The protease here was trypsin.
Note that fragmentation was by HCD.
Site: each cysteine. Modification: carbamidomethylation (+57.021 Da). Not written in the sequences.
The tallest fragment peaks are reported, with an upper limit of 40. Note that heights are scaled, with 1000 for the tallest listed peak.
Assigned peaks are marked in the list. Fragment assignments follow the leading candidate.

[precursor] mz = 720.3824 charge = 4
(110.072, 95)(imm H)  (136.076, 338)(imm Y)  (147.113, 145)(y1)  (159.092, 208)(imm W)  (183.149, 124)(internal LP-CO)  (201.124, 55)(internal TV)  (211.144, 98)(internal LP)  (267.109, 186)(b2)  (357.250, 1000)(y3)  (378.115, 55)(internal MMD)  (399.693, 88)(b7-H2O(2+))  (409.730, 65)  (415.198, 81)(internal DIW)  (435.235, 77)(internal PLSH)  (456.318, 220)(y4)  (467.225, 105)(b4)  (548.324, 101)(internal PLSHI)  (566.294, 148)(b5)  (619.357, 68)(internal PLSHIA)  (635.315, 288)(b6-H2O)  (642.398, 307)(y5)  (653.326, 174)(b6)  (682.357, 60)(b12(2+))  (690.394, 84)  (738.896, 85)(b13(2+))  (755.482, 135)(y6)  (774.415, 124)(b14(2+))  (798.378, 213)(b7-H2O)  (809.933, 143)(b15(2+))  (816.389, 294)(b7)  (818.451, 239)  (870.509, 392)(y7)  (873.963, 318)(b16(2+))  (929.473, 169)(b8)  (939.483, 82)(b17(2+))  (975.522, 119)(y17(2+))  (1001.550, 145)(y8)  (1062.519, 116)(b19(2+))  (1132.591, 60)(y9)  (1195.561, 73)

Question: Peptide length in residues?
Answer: Residues: 25.

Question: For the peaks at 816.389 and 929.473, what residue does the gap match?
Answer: Taking the difference yields 113.084, in agreement with leucine or isoleucine (L/I), residue mass 113.084.

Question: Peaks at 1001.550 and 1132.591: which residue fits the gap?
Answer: The spacing comes out at 131.041. That corresponds to methionine (M), residue mass 131.040.

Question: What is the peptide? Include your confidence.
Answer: HETVVSYLPLSHIAAQMMDIWVPIK - 0.99